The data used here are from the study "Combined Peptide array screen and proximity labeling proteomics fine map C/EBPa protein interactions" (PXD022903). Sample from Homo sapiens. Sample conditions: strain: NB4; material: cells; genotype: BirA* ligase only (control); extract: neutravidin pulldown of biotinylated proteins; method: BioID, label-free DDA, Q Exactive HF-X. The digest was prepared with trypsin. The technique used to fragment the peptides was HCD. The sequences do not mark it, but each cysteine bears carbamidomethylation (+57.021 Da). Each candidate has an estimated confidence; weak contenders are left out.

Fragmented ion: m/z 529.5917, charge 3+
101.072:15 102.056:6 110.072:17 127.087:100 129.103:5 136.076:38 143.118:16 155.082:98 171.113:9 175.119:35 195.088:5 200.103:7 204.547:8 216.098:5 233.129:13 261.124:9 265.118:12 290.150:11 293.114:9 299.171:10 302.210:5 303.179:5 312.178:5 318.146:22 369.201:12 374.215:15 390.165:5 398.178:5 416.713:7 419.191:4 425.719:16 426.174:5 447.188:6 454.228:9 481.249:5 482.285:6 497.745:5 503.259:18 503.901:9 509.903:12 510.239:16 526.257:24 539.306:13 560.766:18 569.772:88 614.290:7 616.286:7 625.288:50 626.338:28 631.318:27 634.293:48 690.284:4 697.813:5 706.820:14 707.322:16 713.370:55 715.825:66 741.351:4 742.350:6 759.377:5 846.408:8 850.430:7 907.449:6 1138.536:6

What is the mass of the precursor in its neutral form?
Subtract 1.00728 from the m/z and multiply the result by 3: 1585.753 Da.

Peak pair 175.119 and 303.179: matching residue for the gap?
Gap: 128.060 | Match: glutamine (Q) | Residue mass: 128.059

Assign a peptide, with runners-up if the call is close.
AVQAQGGESQQEAQR 99%

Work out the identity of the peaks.
101.072	Q immonium
102.056	E immonium
143.118	a2
171.113	b2
175.119	y1
299.171	b3
303.179	y2
374.215	y3
503.259	y4
614.290	y5-NH3
631.318	y5
741.351	b8
742.350	y6-NH3
759.377	y6
846.408	y7

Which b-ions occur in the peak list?
b2, b3 and b8.